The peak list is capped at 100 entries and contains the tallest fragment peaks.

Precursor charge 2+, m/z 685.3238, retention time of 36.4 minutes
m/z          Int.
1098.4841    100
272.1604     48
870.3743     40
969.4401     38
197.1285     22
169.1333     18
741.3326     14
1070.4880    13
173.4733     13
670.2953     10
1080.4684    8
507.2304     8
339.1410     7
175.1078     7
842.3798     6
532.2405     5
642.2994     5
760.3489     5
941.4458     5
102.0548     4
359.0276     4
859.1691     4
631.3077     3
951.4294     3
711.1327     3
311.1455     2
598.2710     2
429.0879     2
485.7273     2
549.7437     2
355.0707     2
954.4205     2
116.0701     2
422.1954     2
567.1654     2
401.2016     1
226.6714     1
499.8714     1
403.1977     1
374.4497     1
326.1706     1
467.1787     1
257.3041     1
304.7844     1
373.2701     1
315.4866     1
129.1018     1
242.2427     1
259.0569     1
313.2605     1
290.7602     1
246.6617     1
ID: GSGHPAYAEVEPVG - near certain
Mods: none | Theoretical neutral mass: 1368.6310 Da | Precursor error: +1.5 ppm | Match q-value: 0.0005 | Source protein: Plexin domain-containing protein 2 (PLXDC2, Q6UX71) | Order not shown by the fragments: G1-H4, P5-A6, V13-G14
Annotated peaks:
1098.4841 → b(11)
272.1604 → y(3)
870.3743 → b(9)
969.4401 → b(10)
197.1285 → internal PV
169.1333 → internal PV-CO
741.3326 → b(8)
1070.4880 → a(11)
670.2953 → b(7)
1080.4684 → b(11)-H2O
507.2304 → b(6)
339.1410 → b(4)
175.1078 → y(2)
842.3798 → a(9)
532.2405 → internal PAYAE
642.2994 → a(7)
941.4458 → a(10)
102.0548 → Imm-E
631.3077 → internal PAYAEV
951.4294 → b(10)-H2O
311.1455 → a(4)
598.2710 → b(12)^2
549.7437 → b(11)^2
401.2016 → y(4)
403.1977 → internal PAYA
326.1706 → internal VEP

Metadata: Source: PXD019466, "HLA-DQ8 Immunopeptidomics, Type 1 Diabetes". Derived from Homo sapiens. Sample conditions: material: B lymphoblastoid cells (EBV-transformed), HLA-DQ8 immunopurified peptides; extract: anti-HLA-DQ immunoaffinity, acid elution. There was no protease digestion in this experiment. The measurements were made on Orbitrap Fusion.